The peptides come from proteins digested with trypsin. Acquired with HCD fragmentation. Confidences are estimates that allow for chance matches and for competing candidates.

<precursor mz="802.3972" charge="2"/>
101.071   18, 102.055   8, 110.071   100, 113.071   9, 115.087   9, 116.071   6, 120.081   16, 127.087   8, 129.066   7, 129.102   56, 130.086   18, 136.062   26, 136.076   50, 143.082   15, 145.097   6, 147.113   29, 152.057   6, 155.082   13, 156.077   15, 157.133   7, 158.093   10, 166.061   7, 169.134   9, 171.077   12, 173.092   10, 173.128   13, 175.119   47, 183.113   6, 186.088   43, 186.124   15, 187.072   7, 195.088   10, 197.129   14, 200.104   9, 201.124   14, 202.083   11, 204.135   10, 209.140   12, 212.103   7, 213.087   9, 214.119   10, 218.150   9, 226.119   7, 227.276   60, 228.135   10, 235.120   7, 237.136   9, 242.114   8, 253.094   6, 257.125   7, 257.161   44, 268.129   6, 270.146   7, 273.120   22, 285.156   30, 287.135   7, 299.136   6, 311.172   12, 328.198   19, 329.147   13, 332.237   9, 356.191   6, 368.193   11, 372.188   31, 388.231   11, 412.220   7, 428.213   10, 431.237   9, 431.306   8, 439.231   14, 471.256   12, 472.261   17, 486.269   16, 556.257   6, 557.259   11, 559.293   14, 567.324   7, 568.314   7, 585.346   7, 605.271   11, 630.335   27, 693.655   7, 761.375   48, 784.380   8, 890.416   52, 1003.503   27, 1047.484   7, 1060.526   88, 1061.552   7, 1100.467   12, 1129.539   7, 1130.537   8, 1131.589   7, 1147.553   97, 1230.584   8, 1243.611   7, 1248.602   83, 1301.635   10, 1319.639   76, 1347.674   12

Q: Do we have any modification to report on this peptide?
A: No, nothing to report.

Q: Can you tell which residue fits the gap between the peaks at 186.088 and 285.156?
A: Subtraction gives 99.068, which matches the residue mass of valine (V) (99.068).

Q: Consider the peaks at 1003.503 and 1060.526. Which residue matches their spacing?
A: A gap of 57.023 fits glycine (G), residue mass 57.021.

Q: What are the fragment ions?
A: 175.119 -> y1 +R, 431.237 -> y4 +NAA, 559.293 -> y5 +Q, 630.335 -> y6 +A, 761.375 -> y7 +M, 890.416 -> y8 +E, 1003.503 -> y9 +L, 1060.526 -> y10 +G, 1147.553 -> y11 +S, 1248.602 -> y12 +T, 1319.639 -> y13 +A, 129.066 -> b2 +AG, 186.088 -> b3 +G, 285.156 -> b4 +V, 356.191 -> b5 +A, 1129.539 -> y11-H2O, 1130.537 -> y11-NH3, 1230.584 -> y12-H2O, 1301.635 -> y13-H2O, 439.231 -> b6-H2O, 101.071 -> a2, 158.093 -> a3, 257.161 -> a4, 328.198 -> a5, 115.087 -> internal AA-CO, 143.082 -> internal AA, 145.097 -> internal AT-CO, 155.082 -> internal AT-H2O, 173.092 -> internal AT, 200.104 -> internal AQ, 214.119 -> internal GGV, 228.135 -> internal GVA, 257.125 -> internal NAA, 102.055 -> imm E

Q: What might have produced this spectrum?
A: AGGVATSGLEMAQNAAR
Probability: 0.99
Could also be: none

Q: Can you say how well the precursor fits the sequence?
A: The m/z should be 802.3965 in theory, so the error is +0.9 ppm.

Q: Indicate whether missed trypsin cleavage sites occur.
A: There are none.

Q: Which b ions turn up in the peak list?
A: b2, b3, b4 and b5.